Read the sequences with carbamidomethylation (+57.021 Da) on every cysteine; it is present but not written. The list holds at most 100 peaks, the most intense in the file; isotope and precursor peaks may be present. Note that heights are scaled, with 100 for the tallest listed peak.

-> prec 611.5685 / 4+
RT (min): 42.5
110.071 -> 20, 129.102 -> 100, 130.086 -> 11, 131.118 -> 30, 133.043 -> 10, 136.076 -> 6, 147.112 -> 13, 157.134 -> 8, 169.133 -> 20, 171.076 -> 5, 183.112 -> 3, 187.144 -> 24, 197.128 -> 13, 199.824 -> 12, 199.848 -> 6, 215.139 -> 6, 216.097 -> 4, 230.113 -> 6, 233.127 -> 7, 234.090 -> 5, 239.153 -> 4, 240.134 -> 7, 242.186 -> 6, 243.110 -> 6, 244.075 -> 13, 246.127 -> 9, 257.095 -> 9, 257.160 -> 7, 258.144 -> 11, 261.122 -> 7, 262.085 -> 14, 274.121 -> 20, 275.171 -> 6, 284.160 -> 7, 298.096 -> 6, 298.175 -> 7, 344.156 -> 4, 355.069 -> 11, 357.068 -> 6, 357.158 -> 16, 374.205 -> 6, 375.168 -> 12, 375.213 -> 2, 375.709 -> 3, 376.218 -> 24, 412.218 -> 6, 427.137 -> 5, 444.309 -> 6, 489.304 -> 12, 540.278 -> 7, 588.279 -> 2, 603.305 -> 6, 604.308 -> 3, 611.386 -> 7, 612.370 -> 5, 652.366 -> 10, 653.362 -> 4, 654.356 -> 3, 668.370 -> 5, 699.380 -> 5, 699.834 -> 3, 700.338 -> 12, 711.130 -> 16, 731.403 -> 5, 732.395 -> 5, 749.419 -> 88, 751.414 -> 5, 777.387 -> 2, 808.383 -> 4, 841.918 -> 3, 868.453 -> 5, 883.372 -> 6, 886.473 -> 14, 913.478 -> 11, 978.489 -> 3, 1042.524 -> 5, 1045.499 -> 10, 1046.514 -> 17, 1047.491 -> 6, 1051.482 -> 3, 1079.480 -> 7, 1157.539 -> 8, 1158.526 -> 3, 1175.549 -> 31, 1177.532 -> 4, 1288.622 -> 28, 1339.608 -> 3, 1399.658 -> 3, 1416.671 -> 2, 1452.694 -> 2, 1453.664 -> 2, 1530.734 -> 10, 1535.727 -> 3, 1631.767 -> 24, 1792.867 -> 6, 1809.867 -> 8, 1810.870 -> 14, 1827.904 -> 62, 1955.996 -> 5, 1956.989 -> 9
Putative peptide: ICTIKPVTNQIECHPYLTQK - secure
Modified residues: only the fixed ones | Monoisotopic mass: 2442.2399 Da | Matched intensity: 77% | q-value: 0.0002 | Source protein: Aldose reductase (551968, A0A7M7RB96) | Location: 177-196 | Organism: Apis mellifera | Neutral mass: 2442.245 Da | Stretches of unproven order: P6-V7
Identified fragments: 110.071 (imm. H); 129.102 (y1-H2O); 130.086 (y1-NH3); 133.043 (imm. C(cam)); 136.076 (imm. Y); 147.112 (y1); 169.133 (int PV-CO); 187.144 (int TI-CO); 197.128 (int PV); 215.139 (int TI); 216.097 (int TN); 230.113 (int TQ); 233.127 (int PY-CO); 234.090 (int CT-CO); 242.186 (int IK); 243.110 (int NQ); 244.075 (int CT-H2O); 246.127 (a2); 257.160 (y2-H2O); 258.144 (y2-NH3); 261.122 (int PY); 262.085 (int CT); 274.121 (b2); 275.171 (y2); 298.096 (int CH); 298.175 (int PVT); 344.156 (int TNQ); 357.158 (b3-H2O); 374.205 (int PYL); 375.168 (b3); 375.213 (y6++); 376.218 (y3); 412.218 (int PVTN); 427.137 (int ECH); 489.304 (y4); 540.278 (int PVTNQ); 588.279 (y9++); 652.366 (y5); 653.362 (int PVTNQI); 699.380 (b12++); 699.834 (y11-H2O++); 700.338 (y11-NH3++); 731.403 (y6-H2O); 732.395 (y6-NH3); 749.419 (y6); 777.387 (y19+++); 868.453 (y7-H2O); 886.473 (y7); 978.489 (y16++); 1046.514 (y8); 1157.539 (y9-H2O); 1158.526 (y9-NH3); 1175.549 (y9); 1288.622 (y10); 1399.658 (y11-NH3); 1416.671 (y11); 1530.734 (y12); 1631.767 (y13); 1809.867 (y15-H2O); 1810.870 (y15-NH3); 1827.904 (y15); 1955.996 (y16); 1956.989 (y16 iso1)

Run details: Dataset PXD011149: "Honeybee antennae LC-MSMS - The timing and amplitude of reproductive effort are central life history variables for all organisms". Species: Apis mellifera. Proteolytic enzyme: trypsin. Mass spectrometer used: Q Exactive.